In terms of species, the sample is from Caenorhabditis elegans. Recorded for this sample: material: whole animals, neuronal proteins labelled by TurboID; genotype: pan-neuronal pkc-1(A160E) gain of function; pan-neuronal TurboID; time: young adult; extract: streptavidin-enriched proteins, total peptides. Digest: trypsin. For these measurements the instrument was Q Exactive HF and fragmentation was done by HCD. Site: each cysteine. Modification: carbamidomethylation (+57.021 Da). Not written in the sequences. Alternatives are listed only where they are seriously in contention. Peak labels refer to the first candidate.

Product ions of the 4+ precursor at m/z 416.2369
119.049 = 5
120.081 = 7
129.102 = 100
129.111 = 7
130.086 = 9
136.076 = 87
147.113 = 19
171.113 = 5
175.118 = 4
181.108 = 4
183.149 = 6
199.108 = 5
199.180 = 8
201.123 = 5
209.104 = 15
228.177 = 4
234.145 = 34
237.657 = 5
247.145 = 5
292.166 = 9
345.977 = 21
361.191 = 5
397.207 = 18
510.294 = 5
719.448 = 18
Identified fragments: y1 +K at 147.113, y2 +S at 234.145, y3 +Y at 397.207, y3^2 at 199.108, y4 +L at 510.294, b2 +YK at 292.166, y1-H2O at 129.102, y1-NH3 at 130.086, int. AH-CO at 181.108, int. SI at 201.123, int. AH at 209.104, imm Y at 136.076
Putative peptide: YKPILAHSIELYSK - 0.90
Elemental formula: C79H124N18O21
Mass error: -0.2 ppm
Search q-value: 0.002
Observed mass: 1660.918 Da